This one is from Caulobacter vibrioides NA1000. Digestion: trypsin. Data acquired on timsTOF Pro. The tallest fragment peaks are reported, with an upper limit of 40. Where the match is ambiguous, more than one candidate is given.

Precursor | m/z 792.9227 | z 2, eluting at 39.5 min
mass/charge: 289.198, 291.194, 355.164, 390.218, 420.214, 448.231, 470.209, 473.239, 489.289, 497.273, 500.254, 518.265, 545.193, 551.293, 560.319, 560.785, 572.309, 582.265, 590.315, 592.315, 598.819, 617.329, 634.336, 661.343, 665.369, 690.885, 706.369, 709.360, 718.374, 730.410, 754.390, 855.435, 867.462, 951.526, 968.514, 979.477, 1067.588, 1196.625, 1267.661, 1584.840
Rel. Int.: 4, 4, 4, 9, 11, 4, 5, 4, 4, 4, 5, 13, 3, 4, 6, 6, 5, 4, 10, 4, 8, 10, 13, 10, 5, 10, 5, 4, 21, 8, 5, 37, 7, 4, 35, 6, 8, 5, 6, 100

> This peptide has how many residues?
The peptide has 16 residues.

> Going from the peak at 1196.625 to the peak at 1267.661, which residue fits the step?
Observed 71.036, residue mass 71.037, matched to alanine (A).

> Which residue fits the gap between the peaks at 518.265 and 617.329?
The gap is 99.064, which matches valine (V), residue mass 99.068.

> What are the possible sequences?
GFLAEVLHGAAVSDAK
Assignment confidence: confident
Also possible: n/a

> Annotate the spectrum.
prec 1584.840, y9 855.435, y10 968.514, y8 718.374, y13++ 634.336, b5 518.265, y4 420.214, b6 617.329, y14++ 690.885, y6 590.315, y7 661.343, b7 730.410, y11 1067.588, y12++ 598.819, b8 867.462, y13 1267.661, y12 1196.625, y6-H2O 572.309, b5-H2O 500.254

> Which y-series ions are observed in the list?
y4, y6, y7, y8, y9, y10, y11, y12, y13 and y14.

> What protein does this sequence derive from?
3-oxoadipate enol-lactonase/4-carboxymuconolactone decarboxylase (CCNA_02494, A0A0H3C984), residues 255 to 270.

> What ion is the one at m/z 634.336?
That peak, m/z 634.336, is y13++: the last 13 residues (AEVLHGAAVSDAK), charge 2+.

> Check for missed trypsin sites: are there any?
It has none.